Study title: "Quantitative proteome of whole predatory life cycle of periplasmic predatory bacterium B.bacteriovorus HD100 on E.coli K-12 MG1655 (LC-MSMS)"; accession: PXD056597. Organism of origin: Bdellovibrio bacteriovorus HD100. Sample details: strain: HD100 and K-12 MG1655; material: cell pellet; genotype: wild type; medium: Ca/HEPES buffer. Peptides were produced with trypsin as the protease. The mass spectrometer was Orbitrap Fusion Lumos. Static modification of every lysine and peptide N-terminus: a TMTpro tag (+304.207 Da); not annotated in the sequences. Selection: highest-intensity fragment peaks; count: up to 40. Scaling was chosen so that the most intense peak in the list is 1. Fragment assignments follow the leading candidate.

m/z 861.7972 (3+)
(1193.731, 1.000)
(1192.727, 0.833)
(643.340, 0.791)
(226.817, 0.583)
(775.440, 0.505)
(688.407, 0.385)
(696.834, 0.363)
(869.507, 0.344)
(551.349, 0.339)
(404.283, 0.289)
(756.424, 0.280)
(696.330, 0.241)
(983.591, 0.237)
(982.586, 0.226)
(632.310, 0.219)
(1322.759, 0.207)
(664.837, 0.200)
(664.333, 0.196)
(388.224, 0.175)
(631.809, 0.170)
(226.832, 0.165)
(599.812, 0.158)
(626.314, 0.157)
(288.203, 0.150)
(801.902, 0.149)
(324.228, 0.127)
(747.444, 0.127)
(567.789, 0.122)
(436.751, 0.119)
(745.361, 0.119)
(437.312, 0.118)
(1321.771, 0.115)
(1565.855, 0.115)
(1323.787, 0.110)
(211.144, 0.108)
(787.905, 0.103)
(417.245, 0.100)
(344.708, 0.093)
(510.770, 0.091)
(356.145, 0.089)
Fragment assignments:
  211.144 PL internal
  288.203 y2
  324.228 PLL internal
  344.708 b3 2+
  356.145 EEP internal
  388.224 b4 2+
  404.283 b1
  417.245 y3
  436.751 b5 2+
  437.312 PLLL internal
  551.349 b2
  626.314 y5-NH3
  631.809 b8 2+
  632.310 b8 2+ M+1
  643.340 y5
  688.407 b3
  696.330 b9 2+
  696.834 b9 2+ M+1
  747.444 a4
  756.424 y6
  775.440 b4
  869.507 y7
  982.586 y8
  983.591 y8 M+1
  1192.727 y10
  1193.731 y10 M+1
  1321.771 y11
Call: VFHSPM[Oxidation]NEEPLLLIPEELR
Match probability: 99%
Mods: oxidation on M6; Chemical formula: C111[13C]7H188N26[15N]2O34S; Mass error: -1.6 ppm; Share of listed intensity explained: 77%; Taxon: Bdellovibrio bacteriovorus; Order not fixed by the main ion series: M6-E8, P10-L11, P15-E16, L18-R19